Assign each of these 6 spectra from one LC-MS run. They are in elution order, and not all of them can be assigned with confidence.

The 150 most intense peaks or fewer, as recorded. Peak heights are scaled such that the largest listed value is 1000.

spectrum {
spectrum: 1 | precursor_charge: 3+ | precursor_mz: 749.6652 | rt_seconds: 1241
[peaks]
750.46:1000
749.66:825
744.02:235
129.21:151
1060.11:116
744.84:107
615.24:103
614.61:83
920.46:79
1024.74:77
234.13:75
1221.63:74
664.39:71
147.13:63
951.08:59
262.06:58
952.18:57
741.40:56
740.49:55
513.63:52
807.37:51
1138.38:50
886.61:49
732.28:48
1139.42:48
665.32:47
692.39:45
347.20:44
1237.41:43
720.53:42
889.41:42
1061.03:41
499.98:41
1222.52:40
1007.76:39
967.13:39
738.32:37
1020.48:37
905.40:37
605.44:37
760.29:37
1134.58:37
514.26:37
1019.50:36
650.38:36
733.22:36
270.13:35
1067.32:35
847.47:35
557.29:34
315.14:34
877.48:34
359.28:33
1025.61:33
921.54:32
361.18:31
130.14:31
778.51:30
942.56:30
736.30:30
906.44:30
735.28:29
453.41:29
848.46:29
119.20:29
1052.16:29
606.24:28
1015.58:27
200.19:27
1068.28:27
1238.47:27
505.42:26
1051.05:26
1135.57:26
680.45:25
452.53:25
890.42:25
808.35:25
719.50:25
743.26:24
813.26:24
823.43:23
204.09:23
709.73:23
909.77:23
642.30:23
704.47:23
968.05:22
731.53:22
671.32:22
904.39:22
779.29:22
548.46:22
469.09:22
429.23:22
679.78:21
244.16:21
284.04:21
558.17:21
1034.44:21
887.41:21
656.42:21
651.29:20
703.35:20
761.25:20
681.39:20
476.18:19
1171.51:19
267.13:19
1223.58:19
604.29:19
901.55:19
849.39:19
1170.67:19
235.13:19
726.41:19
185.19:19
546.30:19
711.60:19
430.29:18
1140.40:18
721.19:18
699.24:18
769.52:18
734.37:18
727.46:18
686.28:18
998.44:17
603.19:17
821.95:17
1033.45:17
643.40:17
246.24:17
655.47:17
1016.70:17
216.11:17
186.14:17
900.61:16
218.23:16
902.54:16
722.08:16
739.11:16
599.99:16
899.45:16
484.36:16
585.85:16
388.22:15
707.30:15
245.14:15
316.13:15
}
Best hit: KANDESN(+0.98)EHSDVIDSQ(+0.98)ELSK (good, 95%)
Annotation: 147.13 is y1 | 200.19 is b2 | 216.11 is y2-H2O | 234.13 is y2 | 347.20 is y3 | 429.23 is b4 | 476.18 is y4 | 557.29 is b10^2+ | 614.61 is b11^2+ | 664.39 is b12^2+ | 679.78 is y12^2+ | 692.39 is y6 | 743.26 is b7-NH3 | 760.29 is b7 | 761.25 is b7 iso1 | 778.51 is b14^2+ | 807.37 is y7 | 808.35 is y7 iso1 | 821.95 is b15^2+ | 886.61 is b16^2+ | 889.41 is b8 | 890.42 is b8 iso1 | 920.46 is y8 | 921.54 is y8 iso1 | 951.08 is b17^2+ | 1019.50 is y9 | 1024.74 is y18^2+ | 1060.11 is y19^2+ | 1134.58 is y10 | 1135.57 is y10 iso1 | 1221.63 is y11 | 1222.52 is y11 iso1

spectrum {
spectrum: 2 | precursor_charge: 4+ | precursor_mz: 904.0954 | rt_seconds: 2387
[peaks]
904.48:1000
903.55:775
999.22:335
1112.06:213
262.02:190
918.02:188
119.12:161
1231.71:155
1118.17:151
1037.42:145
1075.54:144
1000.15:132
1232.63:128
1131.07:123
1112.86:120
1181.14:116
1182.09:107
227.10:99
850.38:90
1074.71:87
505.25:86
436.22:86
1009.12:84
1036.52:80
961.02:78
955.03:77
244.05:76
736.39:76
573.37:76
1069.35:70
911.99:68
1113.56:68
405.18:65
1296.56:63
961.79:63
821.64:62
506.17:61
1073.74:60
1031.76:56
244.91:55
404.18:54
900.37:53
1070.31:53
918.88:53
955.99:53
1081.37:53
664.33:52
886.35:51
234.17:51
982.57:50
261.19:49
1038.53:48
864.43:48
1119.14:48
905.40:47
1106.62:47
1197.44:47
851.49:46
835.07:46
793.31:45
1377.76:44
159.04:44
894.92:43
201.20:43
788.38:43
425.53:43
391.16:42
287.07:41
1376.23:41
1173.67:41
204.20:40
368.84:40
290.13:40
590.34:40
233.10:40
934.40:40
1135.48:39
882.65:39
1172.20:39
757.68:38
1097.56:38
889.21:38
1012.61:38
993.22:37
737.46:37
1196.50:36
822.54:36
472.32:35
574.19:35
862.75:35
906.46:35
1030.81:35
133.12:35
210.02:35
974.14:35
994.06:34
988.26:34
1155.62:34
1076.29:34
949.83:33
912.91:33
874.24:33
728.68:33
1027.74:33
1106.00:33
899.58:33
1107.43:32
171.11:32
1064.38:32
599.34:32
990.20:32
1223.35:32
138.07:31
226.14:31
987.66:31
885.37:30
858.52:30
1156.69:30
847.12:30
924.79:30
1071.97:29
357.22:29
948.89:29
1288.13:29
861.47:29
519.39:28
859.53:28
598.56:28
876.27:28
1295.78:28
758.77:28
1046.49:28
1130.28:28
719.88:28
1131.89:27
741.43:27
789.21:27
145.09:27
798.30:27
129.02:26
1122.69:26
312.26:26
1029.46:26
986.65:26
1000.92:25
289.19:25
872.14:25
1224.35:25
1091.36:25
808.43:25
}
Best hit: TC(+57.02)Q(+0.98)DINEC(+57.02)ETTN(+0.98)EC(+57.02)REDEMC(+57.02)WNYHGGFR (tentative, 40%) / TC(+57.02)QDINEC(+57.02)ETTN(+0.98)EC(+57.02)REDEMC(+57.02)WNYHGGFR with an M+1 precursor (tentative, 40%)
Annotation for the first candidate: 159.04 is imm(W) | 234.17 is a2 | 244.05 is b2-H2O | 262.02 is b2 | 391.16 is b3 | 436.22 is y4 | 573.37 is y5 | 574.19 is y5 iso1 | 736.39 is y6 | 737.46 is y6 iso1 | 850.38 is y7 | 851.49 is y7 iso1 | 918.02 is y21^3+ | 999.22 is y23^3+ | 1009.12 is y15^2+ | 1036.52 is y8 | 1075.54 is y25^3+ | 1118.17 is y26^3+ | 1131.07 is y17^2+ | 1181.14 is y18^2+ | 1196.50 is y9 | 1231.71 is y19^2+ | 1296.56 is y20^2+

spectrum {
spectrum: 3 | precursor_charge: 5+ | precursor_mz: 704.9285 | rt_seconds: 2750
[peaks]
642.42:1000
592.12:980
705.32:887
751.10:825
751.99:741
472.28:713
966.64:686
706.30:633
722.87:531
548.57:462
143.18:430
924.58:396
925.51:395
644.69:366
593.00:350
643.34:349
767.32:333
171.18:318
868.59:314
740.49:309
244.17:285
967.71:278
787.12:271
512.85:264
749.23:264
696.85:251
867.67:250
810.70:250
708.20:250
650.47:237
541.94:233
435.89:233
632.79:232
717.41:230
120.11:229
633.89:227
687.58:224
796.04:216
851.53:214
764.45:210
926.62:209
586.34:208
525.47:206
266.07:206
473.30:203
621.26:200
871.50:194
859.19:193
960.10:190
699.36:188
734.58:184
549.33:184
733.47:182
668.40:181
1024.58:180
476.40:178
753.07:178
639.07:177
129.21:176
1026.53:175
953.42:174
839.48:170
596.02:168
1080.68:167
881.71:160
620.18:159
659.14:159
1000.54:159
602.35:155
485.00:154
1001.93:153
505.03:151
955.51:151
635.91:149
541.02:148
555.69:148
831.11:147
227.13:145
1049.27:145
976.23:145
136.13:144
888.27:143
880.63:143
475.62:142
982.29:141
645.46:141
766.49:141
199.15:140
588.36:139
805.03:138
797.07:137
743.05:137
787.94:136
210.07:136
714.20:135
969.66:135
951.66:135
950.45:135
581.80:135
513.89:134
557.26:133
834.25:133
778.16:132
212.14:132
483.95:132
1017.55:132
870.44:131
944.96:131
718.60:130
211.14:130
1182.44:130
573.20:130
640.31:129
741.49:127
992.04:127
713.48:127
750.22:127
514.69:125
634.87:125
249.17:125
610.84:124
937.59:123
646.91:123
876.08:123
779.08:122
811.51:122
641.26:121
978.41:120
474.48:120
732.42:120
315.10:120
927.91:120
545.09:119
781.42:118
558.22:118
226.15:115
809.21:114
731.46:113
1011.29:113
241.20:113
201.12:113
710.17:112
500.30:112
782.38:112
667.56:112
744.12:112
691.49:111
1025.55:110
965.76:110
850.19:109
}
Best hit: GLTEGLHGFHVHEFGDN(+0.98)TAGC(+57.02)TSAGPHFNPLSR (fair, 80%) / GLTEGLHGFHVHEFGDNTAGC(+57.02)TSAGPHFN(+0.98)PLSR (speculative, 5%)
Annotation for the first candidate: 120.11 is imm(F) | 143.18 is a2 | 171.18 is b2 | 244.17 is a3 or y2-H2O | 472.28 is y4 | 473.30 is y4 iso1 | 548.57 is y10^2+ | 586.34 is y5 | 592.12 is y11^2+ | 642.42 is y12^2+ | 733.47 is y6 | 751.10 is y14^2+ | 867.67 is b16^2+ | 870.44 is y7 | 966.64 is b18-H2O^2+ | 1024.58 is y9 | 1025.55 is y9 iso1

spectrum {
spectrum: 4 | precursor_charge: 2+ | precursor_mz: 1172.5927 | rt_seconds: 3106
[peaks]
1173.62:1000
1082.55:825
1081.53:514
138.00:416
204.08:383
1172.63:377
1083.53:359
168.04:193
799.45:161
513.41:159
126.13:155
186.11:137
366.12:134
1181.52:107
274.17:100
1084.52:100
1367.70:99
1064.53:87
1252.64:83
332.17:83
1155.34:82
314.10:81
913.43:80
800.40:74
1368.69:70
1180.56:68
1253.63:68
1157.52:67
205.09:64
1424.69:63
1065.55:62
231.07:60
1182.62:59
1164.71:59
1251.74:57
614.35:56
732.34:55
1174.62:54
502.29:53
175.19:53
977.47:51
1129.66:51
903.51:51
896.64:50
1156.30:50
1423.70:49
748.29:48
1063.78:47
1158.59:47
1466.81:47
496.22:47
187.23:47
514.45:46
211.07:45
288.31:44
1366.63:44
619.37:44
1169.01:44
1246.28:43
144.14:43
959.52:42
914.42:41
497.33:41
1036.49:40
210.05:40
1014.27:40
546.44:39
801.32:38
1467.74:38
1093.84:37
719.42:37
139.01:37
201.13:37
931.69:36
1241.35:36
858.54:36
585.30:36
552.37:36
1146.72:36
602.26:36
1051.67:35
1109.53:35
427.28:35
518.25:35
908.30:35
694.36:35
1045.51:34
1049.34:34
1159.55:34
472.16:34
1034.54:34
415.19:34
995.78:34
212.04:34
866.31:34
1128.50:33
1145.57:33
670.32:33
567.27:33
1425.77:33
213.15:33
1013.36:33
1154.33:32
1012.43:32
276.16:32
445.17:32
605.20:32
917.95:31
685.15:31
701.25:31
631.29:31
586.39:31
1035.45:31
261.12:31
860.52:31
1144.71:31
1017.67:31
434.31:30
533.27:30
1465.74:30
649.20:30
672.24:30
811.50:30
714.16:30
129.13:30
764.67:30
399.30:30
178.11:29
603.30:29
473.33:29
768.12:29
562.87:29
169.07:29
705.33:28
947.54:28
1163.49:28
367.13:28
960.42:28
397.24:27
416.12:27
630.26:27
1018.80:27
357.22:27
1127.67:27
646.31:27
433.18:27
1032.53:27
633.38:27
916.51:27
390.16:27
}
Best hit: TETITGFQVDAVPAN(+0.98)GQTPIQR (fair, 80%) / TETITGFQVDAVPANGQ(+0.98)TPIQR (speculative, 5%)
Annotation for the first candidate: 175.19 is y1 | 231.07 is b2 | 314.10 is b3-H2O | 332.17 is b3 | 427.28 is b4-H2O | 445.17 is b4 | 513.41 is y4 | 514.45 is y4 iso1 | 518.25 is a5 | 585.30 is b6-H2O | 614.35 is y5 | 732.34 is b7-H2O | 799.45 is y7 | 800.40 is y7 iso1 | 959.52 is b9-H2O | 977.47 is b9 | 1064.53 is a10 or y10-H2O | 1082.55 is y10 | 1083.53 is y10 iso1 | 1145.57 is b11-H2O | 1181.52 is y11 | 1182.62 is y11 iso1 | 1252.64 is y12 | 1253.63 is y12 iso1 | 1367.70 is y13 | 1368.69 is y13 iso1 | 1466.81 is y14 | 1467.74 is y14 iso1

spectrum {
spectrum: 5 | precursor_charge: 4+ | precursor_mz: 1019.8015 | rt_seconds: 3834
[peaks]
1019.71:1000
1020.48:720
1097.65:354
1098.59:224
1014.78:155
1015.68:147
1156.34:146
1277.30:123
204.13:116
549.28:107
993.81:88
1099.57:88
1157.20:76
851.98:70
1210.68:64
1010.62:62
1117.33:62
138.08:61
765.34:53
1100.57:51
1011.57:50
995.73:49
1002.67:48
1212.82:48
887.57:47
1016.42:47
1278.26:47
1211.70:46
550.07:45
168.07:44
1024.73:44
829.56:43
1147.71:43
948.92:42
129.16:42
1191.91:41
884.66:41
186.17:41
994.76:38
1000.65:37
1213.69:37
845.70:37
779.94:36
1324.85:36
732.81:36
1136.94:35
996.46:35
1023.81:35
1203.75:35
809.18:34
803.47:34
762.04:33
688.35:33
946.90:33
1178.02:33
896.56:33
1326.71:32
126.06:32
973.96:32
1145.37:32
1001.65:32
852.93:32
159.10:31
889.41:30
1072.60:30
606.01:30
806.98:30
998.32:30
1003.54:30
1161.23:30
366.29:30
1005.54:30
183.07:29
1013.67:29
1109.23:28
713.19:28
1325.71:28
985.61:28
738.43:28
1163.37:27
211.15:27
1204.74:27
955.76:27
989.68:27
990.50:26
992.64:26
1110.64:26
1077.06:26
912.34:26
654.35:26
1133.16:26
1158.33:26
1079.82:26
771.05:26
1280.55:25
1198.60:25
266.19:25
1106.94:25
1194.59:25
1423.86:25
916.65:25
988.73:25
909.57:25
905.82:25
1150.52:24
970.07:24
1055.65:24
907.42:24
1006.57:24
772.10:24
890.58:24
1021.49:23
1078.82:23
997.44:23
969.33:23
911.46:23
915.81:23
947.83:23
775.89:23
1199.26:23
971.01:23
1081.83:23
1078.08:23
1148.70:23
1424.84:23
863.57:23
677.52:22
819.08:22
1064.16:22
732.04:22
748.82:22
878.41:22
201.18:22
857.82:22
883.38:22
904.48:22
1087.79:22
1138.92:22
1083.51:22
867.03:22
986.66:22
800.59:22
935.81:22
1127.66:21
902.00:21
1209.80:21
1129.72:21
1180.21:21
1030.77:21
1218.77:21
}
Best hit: VTGWGNLKETWTANVGKGQPSVLQVVN(+0.98)LPIVERPVC(+57.02)K with an M+1 precursor (tentative, 45%) / VTGWGNLKETWTAN(+0.98)VGKGQPSVLQVVNLPIVERPVC(+57.02)K with an M+1 precursor (speculative, 15%) / VTGWGNLKETWTANVGKGQ(+0.98)PSVLQVVN(+0.98)LPIVERPVC(+57.02)K (speculative, 10%) / VTGWGNLKETWTANVGKGQ(+0.98)PSVLQ(+0.98)VVNLPIVERPVC(+57.02)K (speculative, 10%)
Annotation for the first candidate: 129.16 is y1-H2O | 159.10 is imm(W) | 183.07 is b2-H2O | 201.18 is b2 | 549.28 is y9^2+ | 606.01 is y10^2+ | 779.94 is b14^2+ | 806.98 is y22^3+ | 829.56 is b15^2+ | 884.66 is b25^3+ | 887.57 is y7 | 985.61 is b9 | 986.66 is b9 iso1 | 993.81 is b28^3+ | 1000.65 is y8 | 1014.78 is b19^2+ | 1024.73 is y18^2+ | 1097.65 is y9 | 1098.59 is y9 iso1 | 1117.33 is y20^2+ | 1156.34 is b22^2+ | 1191.91 is b33^3+ | 1203.75 is b23-H2O^2+ | 1209.80 is y22^2+ | 1210.68 is y10 | 1211.70 is y10 iso1 | 1212.82 is b23^2+

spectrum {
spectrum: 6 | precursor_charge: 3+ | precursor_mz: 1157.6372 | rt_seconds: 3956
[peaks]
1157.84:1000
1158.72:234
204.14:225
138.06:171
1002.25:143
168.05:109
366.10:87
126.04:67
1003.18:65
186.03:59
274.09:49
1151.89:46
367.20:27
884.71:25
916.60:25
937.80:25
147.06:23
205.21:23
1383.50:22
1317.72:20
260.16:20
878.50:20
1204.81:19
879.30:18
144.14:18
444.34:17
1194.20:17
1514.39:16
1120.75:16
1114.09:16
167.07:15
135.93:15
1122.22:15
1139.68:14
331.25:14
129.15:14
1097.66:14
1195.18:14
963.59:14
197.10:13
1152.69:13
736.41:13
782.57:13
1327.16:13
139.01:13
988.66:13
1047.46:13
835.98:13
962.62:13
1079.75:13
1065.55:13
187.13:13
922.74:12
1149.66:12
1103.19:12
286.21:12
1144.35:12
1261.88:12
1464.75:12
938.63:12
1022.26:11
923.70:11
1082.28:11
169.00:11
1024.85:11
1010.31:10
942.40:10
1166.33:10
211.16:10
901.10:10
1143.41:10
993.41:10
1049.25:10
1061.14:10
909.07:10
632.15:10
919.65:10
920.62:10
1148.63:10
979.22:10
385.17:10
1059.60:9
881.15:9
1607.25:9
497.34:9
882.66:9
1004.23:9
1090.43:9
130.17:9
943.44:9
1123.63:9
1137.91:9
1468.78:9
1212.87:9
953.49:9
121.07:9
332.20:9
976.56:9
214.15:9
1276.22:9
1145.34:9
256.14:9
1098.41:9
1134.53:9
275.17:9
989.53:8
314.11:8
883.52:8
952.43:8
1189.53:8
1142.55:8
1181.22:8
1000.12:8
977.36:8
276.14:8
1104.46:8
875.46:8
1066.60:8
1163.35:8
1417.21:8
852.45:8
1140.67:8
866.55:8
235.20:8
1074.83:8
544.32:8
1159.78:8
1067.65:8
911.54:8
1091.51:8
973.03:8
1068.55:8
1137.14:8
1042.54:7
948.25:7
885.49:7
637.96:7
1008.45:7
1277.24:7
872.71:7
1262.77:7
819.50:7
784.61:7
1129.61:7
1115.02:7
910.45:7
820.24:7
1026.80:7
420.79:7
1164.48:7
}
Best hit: EVVPRPRPGVTEATITGLEPGTEYTIYVIALK with an M+1 precursor (speculative, 30%)
Annotation: 147.06 is y1 | 260.16 is y2 | 331.25 is y3 | 444.34 is y4 | 819.50 is y7 | 937.80 is b18^2+ | 988.66 is b9 | 989.53 is b9 iso1 | 1002.25 is b19^2+ | 1317.72 is b12

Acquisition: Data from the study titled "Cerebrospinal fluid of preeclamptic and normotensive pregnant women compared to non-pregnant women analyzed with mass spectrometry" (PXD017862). Origin (species): Homo sapiens. The sample: material: cerebrospinal fluid; clinical group: non-pregnant. The digestion used trypsin. Instrument: Orbitrap Fusion Lumos; fragmentation: HCD. The fragment scans are low resolution (about ±0.5 m/z).